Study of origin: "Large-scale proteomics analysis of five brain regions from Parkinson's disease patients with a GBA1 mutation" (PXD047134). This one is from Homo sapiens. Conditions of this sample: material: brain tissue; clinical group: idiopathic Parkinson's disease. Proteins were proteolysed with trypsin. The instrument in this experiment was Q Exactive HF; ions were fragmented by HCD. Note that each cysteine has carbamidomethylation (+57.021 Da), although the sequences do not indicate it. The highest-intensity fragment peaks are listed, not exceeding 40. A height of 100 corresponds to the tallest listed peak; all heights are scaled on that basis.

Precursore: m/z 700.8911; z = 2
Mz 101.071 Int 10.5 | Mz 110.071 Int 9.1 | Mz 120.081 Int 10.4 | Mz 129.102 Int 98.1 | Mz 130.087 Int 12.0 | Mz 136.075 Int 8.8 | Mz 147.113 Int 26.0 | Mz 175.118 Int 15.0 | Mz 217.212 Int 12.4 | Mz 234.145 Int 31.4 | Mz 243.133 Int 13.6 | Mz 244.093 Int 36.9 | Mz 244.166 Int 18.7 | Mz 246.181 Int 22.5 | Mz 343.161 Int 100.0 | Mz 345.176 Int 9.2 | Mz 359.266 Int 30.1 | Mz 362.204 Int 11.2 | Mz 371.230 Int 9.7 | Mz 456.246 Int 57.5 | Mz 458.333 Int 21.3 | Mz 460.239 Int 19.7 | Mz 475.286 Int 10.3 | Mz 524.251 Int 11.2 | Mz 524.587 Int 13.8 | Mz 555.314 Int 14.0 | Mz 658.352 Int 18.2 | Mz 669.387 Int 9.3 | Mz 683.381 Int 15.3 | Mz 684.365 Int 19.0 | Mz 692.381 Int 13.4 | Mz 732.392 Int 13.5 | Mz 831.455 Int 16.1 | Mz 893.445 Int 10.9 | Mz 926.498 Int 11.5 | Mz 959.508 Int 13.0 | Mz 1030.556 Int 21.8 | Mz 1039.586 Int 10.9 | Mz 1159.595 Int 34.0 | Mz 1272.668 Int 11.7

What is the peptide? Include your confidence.
- KLEAQVQELQSK	high

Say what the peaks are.
mz,ion
101.071,immonium Q
129.102,y1-H2O
130.087,y1-NH3
147.113,y1
234.145,y2
345.176,y3-NH3
362.204,y3
371.230,b3
475.286,y4
669.387,b6
692.381,p-NH3²⁺
732.392,y6
831.455,y7
926.498,b8
959.508,y8
1030.556,y9
1039.586,b9
1159.595,y10
1272.668,y11

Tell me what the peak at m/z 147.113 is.
m/z 147.113 is assigned as y1, that is, the last residue (K), charge 1+.

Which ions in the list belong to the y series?
y1, y2, y3, y4, y6, y7, y8, y9, y10 and y11.

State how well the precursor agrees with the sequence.
m/z calculated: 700.8908. Resulting error: +0.4 ppm.

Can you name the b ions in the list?
b3, b6, b8 and b9.